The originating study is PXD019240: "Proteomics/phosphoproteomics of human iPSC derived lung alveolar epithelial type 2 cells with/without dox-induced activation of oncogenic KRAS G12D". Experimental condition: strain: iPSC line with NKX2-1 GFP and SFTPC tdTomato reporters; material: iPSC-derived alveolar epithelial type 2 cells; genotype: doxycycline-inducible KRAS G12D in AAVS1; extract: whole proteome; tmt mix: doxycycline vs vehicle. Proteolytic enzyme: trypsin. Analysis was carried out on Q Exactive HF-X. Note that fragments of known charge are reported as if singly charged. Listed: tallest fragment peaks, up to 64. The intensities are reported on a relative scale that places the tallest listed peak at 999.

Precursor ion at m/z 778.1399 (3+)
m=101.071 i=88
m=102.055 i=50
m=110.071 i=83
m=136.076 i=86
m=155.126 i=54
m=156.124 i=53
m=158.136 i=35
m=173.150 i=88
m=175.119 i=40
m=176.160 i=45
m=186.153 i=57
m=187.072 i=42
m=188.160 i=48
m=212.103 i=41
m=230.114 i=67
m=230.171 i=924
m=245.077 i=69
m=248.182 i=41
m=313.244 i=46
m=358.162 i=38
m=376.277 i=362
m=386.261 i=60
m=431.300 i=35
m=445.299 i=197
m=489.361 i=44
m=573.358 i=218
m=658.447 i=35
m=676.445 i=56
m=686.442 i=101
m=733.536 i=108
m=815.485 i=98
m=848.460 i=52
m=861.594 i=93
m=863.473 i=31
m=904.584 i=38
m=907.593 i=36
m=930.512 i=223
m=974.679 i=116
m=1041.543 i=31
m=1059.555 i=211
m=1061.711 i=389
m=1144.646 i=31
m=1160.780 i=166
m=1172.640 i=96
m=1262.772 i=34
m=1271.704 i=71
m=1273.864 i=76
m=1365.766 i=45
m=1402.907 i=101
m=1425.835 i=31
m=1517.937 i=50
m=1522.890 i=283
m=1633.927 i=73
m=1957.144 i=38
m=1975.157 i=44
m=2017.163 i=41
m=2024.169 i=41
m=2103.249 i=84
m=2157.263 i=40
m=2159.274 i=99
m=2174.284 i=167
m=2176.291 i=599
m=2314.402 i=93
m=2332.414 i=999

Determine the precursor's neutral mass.
2331.398 Da, the result of (m/z minus 1.00728) times 3.

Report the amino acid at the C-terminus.
It is lysine (K).

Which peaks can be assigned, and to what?
376.277 -> y1+ +K[+229.1629], 733.536 -> y2+ +K[+229.1629], 861.594 -> y3+ +Q, 431.300 -> y3++, 974.679 -> y4+ +L, 1061.711 -> y5+ +S, 1160.780 -> y6+ +V, 1273.864 -> y7+ +L, 1402.907 -> y8+ +E, 1517.937 -> y9+ +D, 445.299 -> b2+ +SK[+229.1629], 573.358 -> b3+ +Q, 686.442 -> b4+ +L, 815.485 -> b5+ +E, 930.512 -> b6+ +D, 1059.555 -> b7+ +E, 1172.640 -> b8+ +L, 1271.704 -> b9+ +V, 1957.144 -> b13+, 1041.543 -> b7-H2O+, 658.447 -> a4+, 1144.646 -> a8+, 2332.414 -> parent+, 358.162 -> internal-LED, 101.071 -> immonium Q, 102.055 -> immonium E, 230.171 -> cleaved tag

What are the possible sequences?
SK[+229.1629]QLEDELVSLQK[+229.1629]K[+229.1629] (99%)